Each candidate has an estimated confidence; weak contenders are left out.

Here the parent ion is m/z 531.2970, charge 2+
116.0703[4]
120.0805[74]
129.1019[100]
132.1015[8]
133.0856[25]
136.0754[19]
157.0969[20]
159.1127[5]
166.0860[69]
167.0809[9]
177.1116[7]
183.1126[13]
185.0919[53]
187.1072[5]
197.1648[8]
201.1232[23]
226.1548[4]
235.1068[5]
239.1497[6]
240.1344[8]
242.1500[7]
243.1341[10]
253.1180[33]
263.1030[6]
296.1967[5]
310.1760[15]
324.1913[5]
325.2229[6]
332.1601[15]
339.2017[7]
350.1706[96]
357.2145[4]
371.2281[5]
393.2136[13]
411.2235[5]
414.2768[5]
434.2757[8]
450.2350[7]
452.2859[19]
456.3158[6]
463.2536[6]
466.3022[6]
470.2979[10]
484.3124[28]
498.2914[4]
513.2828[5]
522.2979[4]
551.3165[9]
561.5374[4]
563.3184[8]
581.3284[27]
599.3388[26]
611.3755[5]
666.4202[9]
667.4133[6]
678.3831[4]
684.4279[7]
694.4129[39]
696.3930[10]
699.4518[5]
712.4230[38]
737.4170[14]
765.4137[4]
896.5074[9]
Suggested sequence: EVKLEIPSF
ID confidence: 99%
Modified residues: none; Molecular formula: C50H80N10O15; Precursor error: -1.0 ppm; Intensity explained: 61%; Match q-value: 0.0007; From protein: 5'-3' DNA helicase ZGRF1 (ZGRF1, Q86YA3); Residues whose order the peaks leave open: E1-K3
Ions assigned: y(1) at 166.0860, y(2) at 253.1180, y(3) at 350.1706, y(4) at 463.2536, b(3) at 357.2145, b(4) at 470.2979, b(5) at 599.3388, b(6) at 712.4230, b(8) at 896.5074, y(2)-18 at 235.1068, y(3)-18 at 332.1601, b(3)-18 at 339.2017, b(4)-18 at 452.2859, b(5)-18 at 581.3284, b(6)-18 at 694.4129, a(2) at 201.1232, a(6) at 684.4279, internal-PS-28 at 157.0969, internal-PS-18 at 167.0809, internal-PS at 185.0919, internal-LE at 243.1341, internal-KLE at 371.2281, internal-KLEI at 484.3124, imm(F) at 120.0805

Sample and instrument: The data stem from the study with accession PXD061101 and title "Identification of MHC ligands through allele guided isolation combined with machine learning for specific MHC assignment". Species of origin: Homo sapiens. Sample conditions: strain: LP-1; material: cell line MHC class I immunopeptides; extract: 50% acetonitrile C18 elution. The spectra come from peptides that were not subjected to protease digestion. Instrument and fragmentation method: Q Exactive, HCD.